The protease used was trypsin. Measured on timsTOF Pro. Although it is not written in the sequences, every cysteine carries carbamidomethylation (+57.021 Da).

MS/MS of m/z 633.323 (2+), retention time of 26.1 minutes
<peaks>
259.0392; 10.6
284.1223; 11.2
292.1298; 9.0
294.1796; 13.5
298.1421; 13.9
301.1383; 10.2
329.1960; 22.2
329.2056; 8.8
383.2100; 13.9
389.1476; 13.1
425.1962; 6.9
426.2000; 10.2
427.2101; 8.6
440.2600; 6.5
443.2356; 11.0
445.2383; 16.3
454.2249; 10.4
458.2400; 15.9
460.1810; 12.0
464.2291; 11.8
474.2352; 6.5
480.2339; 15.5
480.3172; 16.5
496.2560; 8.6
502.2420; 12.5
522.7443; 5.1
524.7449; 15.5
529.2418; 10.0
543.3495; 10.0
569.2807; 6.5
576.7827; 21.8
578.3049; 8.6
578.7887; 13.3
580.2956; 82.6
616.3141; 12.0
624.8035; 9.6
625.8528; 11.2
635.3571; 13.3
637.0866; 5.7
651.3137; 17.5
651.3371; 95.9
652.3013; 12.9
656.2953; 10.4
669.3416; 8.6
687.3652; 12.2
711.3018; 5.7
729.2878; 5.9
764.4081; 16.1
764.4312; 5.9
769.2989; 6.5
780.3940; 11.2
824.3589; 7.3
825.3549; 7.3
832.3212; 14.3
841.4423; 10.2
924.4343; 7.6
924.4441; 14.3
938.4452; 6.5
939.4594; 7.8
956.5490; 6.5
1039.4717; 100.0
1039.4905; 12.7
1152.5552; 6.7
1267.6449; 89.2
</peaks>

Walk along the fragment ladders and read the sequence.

The neutral mass of the precursor (m/z 633.323, 2+) is 1264.631 Da.

Series: y; read from: C-terminus; start: water plus a proton (19.018):
y? 329.1960: +310.1782 = residues not identified by this step
y? 443.2356: +114.0396 = N
y? 580.2956: +137.0600 = H
y? 651.3371: +71.0415 = A
y? 764.4081: +113.0710 = L/I
y? 924.4441: +160.0360 = C(+57.02)
y? 1039.4717: +115.0276 = D
y? 1152.5552: +113.0835 = L/I
Mass difference, last y ion to MH+: 113.08 = L/I

Combined: LLDCLAHN<gap 310.1782>. These steps give only the mass of each gap. Any L could be I.

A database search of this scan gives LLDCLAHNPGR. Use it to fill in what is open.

310.1782 Da is PGR, whose residues add up to 310.175.
Peptide mass: 1264.635 Da (calculated).

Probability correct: 99%
Interpreted peaks: 329.1960 y3 | 443.2356 y4 | 580.2956 y5 | 651.3371 y6 | 764.4081 y7 | 924.4441 y8 | 1039.4717 y9 | 1152.5552 y10 | 576.7827 y10^2 | 624.8035 p-NH3^2 | 389.1476 int(LDC)